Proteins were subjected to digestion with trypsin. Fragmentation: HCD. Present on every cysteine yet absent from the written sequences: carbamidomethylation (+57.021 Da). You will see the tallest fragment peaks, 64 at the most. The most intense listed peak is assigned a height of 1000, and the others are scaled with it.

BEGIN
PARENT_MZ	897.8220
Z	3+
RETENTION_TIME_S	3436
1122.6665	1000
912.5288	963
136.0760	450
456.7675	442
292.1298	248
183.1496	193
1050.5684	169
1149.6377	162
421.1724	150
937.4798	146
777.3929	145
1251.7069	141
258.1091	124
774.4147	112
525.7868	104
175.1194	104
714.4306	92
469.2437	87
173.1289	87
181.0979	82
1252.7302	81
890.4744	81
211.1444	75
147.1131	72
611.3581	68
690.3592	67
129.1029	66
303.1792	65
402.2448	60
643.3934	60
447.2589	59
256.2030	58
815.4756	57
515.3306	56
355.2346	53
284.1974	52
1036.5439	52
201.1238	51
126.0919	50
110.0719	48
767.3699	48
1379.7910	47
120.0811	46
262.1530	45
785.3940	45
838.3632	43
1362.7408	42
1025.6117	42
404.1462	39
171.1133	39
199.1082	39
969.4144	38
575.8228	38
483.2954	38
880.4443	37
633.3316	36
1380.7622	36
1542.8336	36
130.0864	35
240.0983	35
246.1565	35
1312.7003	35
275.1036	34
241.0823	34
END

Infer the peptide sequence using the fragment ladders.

For precursor m/z 897.8220 and charge 3+: neutral mass 2690.444 Da.

y series (read from the C-terminus; start 19.018, water plus a proton):
y1 175.1194: +156.1016 = R
y2 303.1792: +128.0598 = Q
y3 402.2448: +99.0656 = V
y4 515.3306: +113.0858 = L/I
y5 643.3934: +128.0628 = Q
y6 714.4306: +71.0372 = A
y7 815.4756: +101.0450 = T
y8 912.5288: +97.0532 = P
y9 1025.6117: +113.0829 = L/I
y10 1122.6665: +97.0548 = P
y11 1251.7069: +129.0404 = E
y13 1542.8336: +291.1267 = a gap, perhaps Q + Y
Step from the final y ion to the whole peptide (MH+): 1148.62 = a gap that this step does not resolve

b ions read from the N-terminal end; the starting point is a proton (1.007):
b? 171.1133: +170.1060 = a gap, perhaps A + V, or G + L/I
b? 284.1974: +113.0841 = L/I
b? 355.2346: +71.0372 = A
b? 483.2954: +128.0608 = Q
b? 611.3581: +128.0627 = Q
b? 774.4147: +163.0566 = Y
b? 937.4798: +163.0651 = Y
b? 1050.5684: +113.0886 = L/I
b? 1149.6377: +99.0693 = V
b? 1312.7003: +163.0626 = Y

Joining the ladders at b 1312.7003 and y 1251.7069: 128.05 = Q

Partial sequence: [170.1060]LAQQYYLVYQEPLPTAQLVQR. I and L are not distinguished.

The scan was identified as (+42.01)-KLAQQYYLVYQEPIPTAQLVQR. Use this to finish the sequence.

170.1060: (+42.01)-K, 170.106 by calculation
Calculated mass 2690.443 Da; observed 2690.444 Da.

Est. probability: 99%
Explained peaks: [(175.1194, "y1"), (303.1792, "y2"), (402.2448, "y3"), (515.3306, "y4"), (643.3934, "y5"), (714.4306, "y6"), (815.4756, "y7"), (912.5288, "y8"), (456.7675, "y8(2+)"), (1025.6117, "y9"), (1122.6665, "y10"), (1251.7069, "y11"), (1542.8336, "y13"), (171.1133, "b1"), (284.1974, "b2"), (355.2346, "b3"), (483.2954, "b4"), (611.3581, "b5"), (774.4147, "b6"), (937.4798, "b7"), (469.2437, "b7(2+)"), (1050.5684, "b8"), (525.7868, "b8(2+)"), (1149.6377, "b9"), (1312.7003, "b10"), (785.3940, "b12(2+)"), (890.4744, "b14(2+)"), (1362.7408, "y12-17"), (256.2030, "a2"), (181.0979, "internal-PT-18"), (183.1496, "internal-PI-28"), (199.1082, "internal-PT"), (211.1444, "internal-PI"), (240.0983, "internal-QE-18"), (258.1091, "internal-QE"), (292.1298, "internal-QY"), (421.1724, "internal-YQE"), (136.0760, "immonium Y")]